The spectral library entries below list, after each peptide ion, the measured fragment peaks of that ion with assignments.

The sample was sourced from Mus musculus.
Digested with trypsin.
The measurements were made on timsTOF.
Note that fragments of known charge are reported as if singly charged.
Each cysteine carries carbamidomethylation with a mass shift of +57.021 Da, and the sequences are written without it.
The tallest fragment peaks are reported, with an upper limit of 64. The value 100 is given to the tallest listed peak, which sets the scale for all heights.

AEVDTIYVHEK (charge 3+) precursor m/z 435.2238
98.98/22
102.06/61 imm E
110.07/41 imm H
120.08/29
127.09/17
129.10/30 y1-H2O
130.07/6 y2-NH3^2+
130.09/10 y1-NH3
136.08/40 imm Y
141.10/6
143.12/13
147.11/12 y1
155.08/35
157.13/7
159.09/25
169.10/8
169.13/8
170.06/9
171.11/5
173.09/100 a2
175.12/22
183.11/24
183.15/5
185.13/10
187.11/12
187.14/27
189.09/13
197.13/6
199.18/77
201.09/61 b2
201.12/21
204.13/20
212.10/5
215.10/21
215.14/11
217.08/11
227.18/17
237.13/4
258.15/4 y2-H2O
267.11/25
272.17/6
276.16/12 y2
289.13/16
298.14/11 int. VDT-H2O
316.15/5 int. VDT
318.18/27
379.21/18
400.20/14 int. YVH
413.21/49 y3
439.75/6
488.28/5
512.28/20 y4
529.24/5 int. YVHE
535.25/37
553.32/4
585.33/27
642.36/64
675.35/63 y5
682.31/21
685.40/4
755.43/11
788.43/6 y6
889.48/6 y7
1004.50/10 y8
Posterior probability: 0.99